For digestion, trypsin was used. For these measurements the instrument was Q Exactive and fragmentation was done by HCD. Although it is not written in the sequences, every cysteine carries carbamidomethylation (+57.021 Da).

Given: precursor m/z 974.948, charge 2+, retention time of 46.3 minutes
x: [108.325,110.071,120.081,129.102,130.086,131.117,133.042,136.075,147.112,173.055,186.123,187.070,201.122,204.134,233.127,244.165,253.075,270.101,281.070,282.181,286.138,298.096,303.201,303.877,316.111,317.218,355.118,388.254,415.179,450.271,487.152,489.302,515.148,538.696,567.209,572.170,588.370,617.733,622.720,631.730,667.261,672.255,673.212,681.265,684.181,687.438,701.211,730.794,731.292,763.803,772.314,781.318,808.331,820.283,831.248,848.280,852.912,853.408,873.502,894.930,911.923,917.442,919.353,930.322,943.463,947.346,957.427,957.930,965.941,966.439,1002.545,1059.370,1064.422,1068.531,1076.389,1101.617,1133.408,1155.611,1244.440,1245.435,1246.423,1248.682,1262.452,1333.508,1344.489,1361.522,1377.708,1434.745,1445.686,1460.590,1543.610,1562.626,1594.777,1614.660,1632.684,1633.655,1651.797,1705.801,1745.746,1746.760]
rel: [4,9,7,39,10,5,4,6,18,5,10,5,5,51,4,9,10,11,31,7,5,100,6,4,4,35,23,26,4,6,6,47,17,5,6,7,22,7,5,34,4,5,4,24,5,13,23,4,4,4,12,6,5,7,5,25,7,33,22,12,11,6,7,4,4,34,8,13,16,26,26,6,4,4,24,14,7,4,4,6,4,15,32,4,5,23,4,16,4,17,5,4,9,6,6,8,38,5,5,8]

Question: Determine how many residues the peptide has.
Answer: Residues: 18.

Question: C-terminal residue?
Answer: Lysine, symbol K.

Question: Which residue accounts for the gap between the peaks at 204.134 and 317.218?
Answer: A difference of 113.084 is observed; it matches leucine or isoleucine (L/I), residue mass 113.084.

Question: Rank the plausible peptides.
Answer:
1. CHGCGEFVEGEVVTALGK (99%)

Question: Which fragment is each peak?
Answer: y1 = 147.112; y2 = 204.134; y3 = 317.218; y4 = 388.254; y5 = 489.302; y6 = 588.370; y7 = 687.438; y9 = 873.502; y10 = 1002.545; y11 = 1101.617; y12 = 1248.682; y14 = 1434.745; y15 = 1594.777; y16 = 1651.797; y17++ = 894.930; b2 = 298.096; b3 = 355.118; b4 = 515.148; b5 = 572.170; b6 = 701.211; b7 = 848.280; b8 = 947.346; b9 = 1076.389; b9++ = 538.696; b10 = 1133.408; b10++ = 567.209; b11 = 1262.452; b11++ = 631.730; b12 = 1361.522; b12++ = 681.265; b13 = 1460.590; b13++ = 730.794; b14++ = 781.318; b15 = 1632.684; b16 = 1745.746; y1-H2O = 129.102; y1-NH3 = 130.086; y2-H2O = 186.123; b11-H2O = 1244.440; b11-H2O++ = 622.720; b12-H2O++ = 672.255; b14-H2O++ = 772.314; b15-H2O = 1614.660; a1 = 133.042; a2 = 270.101; a4 = 487.152; a6 = 673.212; a7 = 820.283; a8 = 919.353; parent-H2O++ = 965.941; parent-NH3++ = 966.439; internal GE = 187.070; internal VT = 201.122; internal VEG = 286.138; internal EGE = 316.111; internal VEGE = 415.179; imm. H = 110.071; imm. F = 120.081; b13++ iso1 = 731.292; b11-H2O iso1 = 1245.435; b16 iso1 = 1746.760

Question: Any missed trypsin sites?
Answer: No.

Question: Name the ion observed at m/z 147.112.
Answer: You are looking at y1 at m/z 147.112, which corresponds to the last residue (K), charge 1+.